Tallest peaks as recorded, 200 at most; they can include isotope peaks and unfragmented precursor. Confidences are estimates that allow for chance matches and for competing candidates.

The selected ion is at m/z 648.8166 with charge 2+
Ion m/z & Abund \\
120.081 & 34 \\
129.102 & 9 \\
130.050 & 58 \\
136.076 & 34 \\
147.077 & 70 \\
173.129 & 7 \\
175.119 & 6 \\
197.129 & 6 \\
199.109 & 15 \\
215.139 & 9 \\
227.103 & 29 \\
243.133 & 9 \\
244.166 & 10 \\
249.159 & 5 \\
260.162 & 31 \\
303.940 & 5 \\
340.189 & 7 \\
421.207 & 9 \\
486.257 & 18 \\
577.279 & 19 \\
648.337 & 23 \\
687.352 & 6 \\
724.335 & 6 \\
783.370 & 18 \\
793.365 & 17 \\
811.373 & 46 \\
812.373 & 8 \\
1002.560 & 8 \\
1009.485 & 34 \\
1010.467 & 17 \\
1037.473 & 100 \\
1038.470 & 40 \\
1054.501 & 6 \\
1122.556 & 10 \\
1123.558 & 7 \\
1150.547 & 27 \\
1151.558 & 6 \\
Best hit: RFGSEFSPELQ
ID confidence: high, 99%
Formula: C58H85N15O19
Monoisotopic mass: 1295.6146 Da
Error: +3.1 ppm
Explained intensity: 72%
Source protein: Hemoglobin fetal subunit beta (P02081)
Residues: 116-126
Species: Bos taurus
Specificity: one end was not made by the enzyme
Order not shown by the fragments: R1-E5, P8-E9
Annotation: y1 at 147.08 | y2 at 260.16 | y4 at 486.26 | b5 at 577.28 | b6 at 724.34 | b7 at 811.37 | b9 at 1037.47 | b10 at 1150.55 | y1-NH3 at 130.05 | y2-NH3 at 243.13 | b7-H2O at 793.37 | a10 at 1122.56 | PE-CO internal at 199.11 | PE internal at 227.10 | PEL internal at 340.19 | F immonium at 120.08 | b7+i at 812.37 | b9+i at 1038.47 | a10+i at 1123.56 | b10+i at 1151.56

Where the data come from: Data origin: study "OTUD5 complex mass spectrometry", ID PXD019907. In terms of species, the sample is from Homo sapiens. Recorded for this sample: strain: Hep3B; material: nuclear extract; genotype: stable Flag-OTUD5 overexpression; treatment: bait: Flag-OTUD5; medium: DMEM with 10% FBS; extract: anti-Flag M2 immunoprecipitation. Digestion protease: trypsin. Acquisition: HCD on Q Exactive HF.